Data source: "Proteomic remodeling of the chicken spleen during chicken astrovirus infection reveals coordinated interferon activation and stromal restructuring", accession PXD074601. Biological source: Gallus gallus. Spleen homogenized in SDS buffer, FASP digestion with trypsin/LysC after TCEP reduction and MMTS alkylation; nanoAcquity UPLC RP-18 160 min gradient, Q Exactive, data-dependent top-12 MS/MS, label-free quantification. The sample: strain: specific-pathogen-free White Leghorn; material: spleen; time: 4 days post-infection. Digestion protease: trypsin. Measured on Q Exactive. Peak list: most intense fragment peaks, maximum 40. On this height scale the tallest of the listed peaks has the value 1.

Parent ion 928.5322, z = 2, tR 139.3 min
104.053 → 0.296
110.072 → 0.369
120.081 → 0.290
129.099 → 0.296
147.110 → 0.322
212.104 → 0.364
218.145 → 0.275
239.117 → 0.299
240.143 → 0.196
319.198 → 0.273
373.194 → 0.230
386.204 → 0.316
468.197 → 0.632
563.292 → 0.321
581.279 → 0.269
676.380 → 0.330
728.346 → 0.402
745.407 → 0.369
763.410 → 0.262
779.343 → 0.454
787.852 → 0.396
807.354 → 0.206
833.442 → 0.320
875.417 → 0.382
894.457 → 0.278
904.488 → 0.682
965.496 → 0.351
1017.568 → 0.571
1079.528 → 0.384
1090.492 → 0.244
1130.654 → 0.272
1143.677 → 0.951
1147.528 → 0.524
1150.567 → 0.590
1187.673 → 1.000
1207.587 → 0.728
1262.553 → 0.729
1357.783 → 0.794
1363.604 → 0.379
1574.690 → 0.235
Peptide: SLNALGLGLIASGGTATALR
ID confidence: 0.90
Elemental formula: C80H142N24O26
Precursor mass error: -1.5 ppm
Cleavages seen: 7 of 19
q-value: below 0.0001
Neutral mass: 1855.050 Da
Ions assigned: 386.204 -> b4; 833.442 -> y9; 904.488 -> y10; 1017.568 -> y11; 1130.654 -> y12; 1187.673 -> y13; 1357.783 -> y15